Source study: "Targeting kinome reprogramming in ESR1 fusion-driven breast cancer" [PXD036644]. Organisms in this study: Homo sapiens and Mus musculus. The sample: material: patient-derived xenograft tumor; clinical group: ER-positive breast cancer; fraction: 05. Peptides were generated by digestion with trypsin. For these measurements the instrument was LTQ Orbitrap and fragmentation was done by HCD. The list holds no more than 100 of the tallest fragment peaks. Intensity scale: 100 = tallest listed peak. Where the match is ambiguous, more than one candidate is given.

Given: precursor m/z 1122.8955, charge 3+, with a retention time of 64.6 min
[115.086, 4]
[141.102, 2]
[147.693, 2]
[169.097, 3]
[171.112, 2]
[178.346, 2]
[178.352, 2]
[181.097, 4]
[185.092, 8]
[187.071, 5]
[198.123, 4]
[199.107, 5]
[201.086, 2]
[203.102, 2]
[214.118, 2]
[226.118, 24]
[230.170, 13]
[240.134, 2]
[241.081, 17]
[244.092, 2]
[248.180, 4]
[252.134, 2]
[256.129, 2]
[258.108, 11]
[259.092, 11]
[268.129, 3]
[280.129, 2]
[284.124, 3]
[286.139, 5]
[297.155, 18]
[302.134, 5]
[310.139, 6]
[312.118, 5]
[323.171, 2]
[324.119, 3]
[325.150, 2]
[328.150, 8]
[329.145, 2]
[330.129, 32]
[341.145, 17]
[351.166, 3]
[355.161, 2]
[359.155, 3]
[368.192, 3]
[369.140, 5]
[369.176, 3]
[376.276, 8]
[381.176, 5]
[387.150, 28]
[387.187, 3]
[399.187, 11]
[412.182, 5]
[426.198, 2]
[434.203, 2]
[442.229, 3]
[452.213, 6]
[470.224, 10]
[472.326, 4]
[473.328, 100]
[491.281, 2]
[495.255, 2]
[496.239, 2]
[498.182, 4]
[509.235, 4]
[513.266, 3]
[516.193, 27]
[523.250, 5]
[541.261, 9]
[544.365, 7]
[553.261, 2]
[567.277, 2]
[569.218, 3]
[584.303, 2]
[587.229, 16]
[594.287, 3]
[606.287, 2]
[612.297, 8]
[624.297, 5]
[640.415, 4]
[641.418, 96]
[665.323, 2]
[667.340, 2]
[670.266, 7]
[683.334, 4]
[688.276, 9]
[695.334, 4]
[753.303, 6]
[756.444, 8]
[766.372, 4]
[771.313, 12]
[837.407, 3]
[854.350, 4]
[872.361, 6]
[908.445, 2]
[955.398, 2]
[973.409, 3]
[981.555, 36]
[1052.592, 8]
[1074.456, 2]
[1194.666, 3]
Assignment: [+42.0106]-SEAGEATTTTTTTLPQAPTEAAAAAPQDPAPK[+229.1629]
Est. probability: 0.90
Modified residues: acetylation on the N-terminus and a TMT 6/10/11-plex tag on K32
Elemental formula: C140[13C]4H233N36[15N]O55
Monoisotopic mass: 3365.6677 Da
Mass error: -0.9 ppm
Matched intensity: 84%
Bonds covered: 14 of 31
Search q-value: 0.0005
Ion assignments:
int. AP-CO	141.102
int. AP	169.097
int. PT-CO	171.112
int. PT-H2O	181.097
int. TT-H2O	185.092
int. GE	187.071
int. PQ-CO	198.123
int. PT	199.107
int. EA	201.086
int. TT	203.102
int. AAA	214.118
int. PQ	226.118
whole tag	230.170
int. AAP	240.134
b2-H2O	241.081
int. QD	244.092
int. EAG	258.108
b2	259.092
int. DPA	284.124
int. PQA	297.155
a3	302.134
int. PTE-H2O	310.139
b3-H2O	312.118
int. PTE	328.150
int. AGEA	329.145
b3	330.129
int. PQD	341.145
a4	359.155
int. AAPQ	368.192
b4-H2O	369.140
y1	376.276
int. DPAP	381.176
b4	387.150
int. APTE	399.187
int. APQD	412.182
int. PTEAA	470.224
y2	473.328
y7 2+	491.281
int. PQAPT	495.255
b5-H2O	498.182
int. PQDPA	509.235
b5	516.193
int. PTEAAA	541.261
y3	544.365
b6-H2O	569.218
b6	587.229
int. PQDPAP	606.287
int. PQAPTE	624.297
y4	641.418
b7-H2O	670.266
b7	688.276
y5	756.444
b8-H2O	771.313
b9-H2O	872.361
b10-H2O	973.409
y7	981.555
y8	1052.592
b11-H2O	1074.456
y10	1194.666